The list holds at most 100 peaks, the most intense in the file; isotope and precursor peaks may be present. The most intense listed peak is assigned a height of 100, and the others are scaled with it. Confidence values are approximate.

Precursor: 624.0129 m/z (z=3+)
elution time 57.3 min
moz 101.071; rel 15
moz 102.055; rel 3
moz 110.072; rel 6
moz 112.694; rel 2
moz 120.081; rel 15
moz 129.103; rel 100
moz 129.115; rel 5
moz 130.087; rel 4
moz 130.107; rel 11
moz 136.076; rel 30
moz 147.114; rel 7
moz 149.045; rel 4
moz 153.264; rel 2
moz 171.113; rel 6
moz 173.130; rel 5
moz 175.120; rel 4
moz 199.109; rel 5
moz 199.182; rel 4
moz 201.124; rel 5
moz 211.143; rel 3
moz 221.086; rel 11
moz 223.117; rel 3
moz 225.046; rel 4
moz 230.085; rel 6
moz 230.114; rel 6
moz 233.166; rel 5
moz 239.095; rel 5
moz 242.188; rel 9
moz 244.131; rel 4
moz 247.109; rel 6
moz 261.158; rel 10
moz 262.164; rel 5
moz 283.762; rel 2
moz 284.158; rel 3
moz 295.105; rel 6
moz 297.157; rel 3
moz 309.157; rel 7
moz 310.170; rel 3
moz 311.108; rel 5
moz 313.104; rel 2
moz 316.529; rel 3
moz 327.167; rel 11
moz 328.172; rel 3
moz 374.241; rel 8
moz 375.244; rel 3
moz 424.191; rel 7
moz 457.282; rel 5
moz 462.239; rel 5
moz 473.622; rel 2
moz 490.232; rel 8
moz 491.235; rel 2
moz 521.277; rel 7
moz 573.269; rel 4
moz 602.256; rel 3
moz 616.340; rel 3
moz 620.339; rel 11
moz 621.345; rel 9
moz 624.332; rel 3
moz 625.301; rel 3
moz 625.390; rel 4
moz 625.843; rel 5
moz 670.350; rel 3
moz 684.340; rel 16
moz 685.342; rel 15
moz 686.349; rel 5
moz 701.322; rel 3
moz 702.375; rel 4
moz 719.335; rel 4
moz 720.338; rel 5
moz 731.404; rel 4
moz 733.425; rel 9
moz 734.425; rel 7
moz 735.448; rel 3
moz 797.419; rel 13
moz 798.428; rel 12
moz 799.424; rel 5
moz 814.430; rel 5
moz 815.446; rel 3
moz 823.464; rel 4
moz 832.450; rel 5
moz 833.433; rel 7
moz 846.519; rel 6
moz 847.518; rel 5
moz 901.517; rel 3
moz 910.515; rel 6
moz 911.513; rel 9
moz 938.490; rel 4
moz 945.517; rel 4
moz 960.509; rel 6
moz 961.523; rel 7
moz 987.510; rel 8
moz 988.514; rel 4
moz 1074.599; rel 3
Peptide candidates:
#1 LKPTQYTQLLYM(ox)LNK [near certain, 99%]
PTMs: oxidation on M12 | Calculated mass: 1869.0070 Da | Precursor error: +5.3 ppm | Backbone bonds with an ion: 10 of 14 | Species: Saccharomyces cerevisiae | Measured neutral mass: 1869.017 Da
Fragment assignments: imm. Q (101.071) | y1-H2O (129.103) | y1-NH3 (130.087) | y1-H2O M+1 (130.107) | imm. Y (136.076) | y1 (147.114) | b2 (242.188) | y2-NH3 (244.131) | y2 (261.158) | internal PTQ-H2O (309.157) | internal PTQ (327.167) | internal PTQ M+1 (328.172) | y3 (374.241) | y3 M+1 (375.244) | internal LYM(ox) (424.191) | y4-CH4SO (457.282) | internal PTQY (490.232) | internal PTQY M+1 (491.235) | y4 (521.277) | y5-CH4SO (620.339) | y5-CH4SO M+1 (621.345) | y5 (684.340) | y5 M+1 (685.342) | y5 M+2 (686.349) | internal PTQYTQ (719.335) | b6 (731.404) | y6-CH4SO (733.425) | y6-CH4SO M+1 (734.425) | y6 (797.419) | y6 M+1 (798.428) | y6 M+2 (799.424) | b7-H2O (814.430) | b7-NH3 (815.446) | b7 (832.450) | y7 (910.515) | b8 (960.509)

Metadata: The sample was obtained from Saccharomyces cerevisiae. Sample details: material: mitochondria; genotype: wild type; method: Orbitrap Exploris 480, DDA positive mode. Proteins were cut into peptides with trypsin. Fragmented by HCD.